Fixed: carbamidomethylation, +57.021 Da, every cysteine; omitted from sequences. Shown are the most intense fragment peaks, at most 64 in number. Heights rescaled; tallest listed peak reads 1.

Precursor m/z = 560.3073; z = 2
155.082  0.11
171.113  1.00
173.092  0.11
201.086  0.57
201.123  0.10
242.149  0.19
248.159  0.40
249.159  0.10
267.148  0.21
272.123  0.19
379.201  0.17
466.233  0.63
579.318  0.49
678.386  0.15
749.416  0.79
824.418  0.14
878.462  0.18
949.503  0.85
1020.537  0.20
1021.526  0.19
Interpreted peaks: y2 +TK 248.16, y3 +M 379.20, y4 +S 466.23, y5 +L 579.32, y6 +V 678.39, y7 +A 749.42, y8 +E 878.46, y9 +A 949.50, y10 +A 1020.54, b2 +VA 171.11, b3 +A 242.15, int(AE-CO) 173.09, int(AE) 201.09, int(LS) 201.12, int(AAE) 272.12
Best candidate: VAAEAVLSMTK (prob. 0.99)
PTMs: none | Elemental formula: C48H86N12O16S | Matched intensity: 89% | Observed mass: 1118.600 Da | Residues the ladder does not order: T10-K11

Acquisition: The proteins were cleaved with trypsin. The measurements were made on Q Exactive.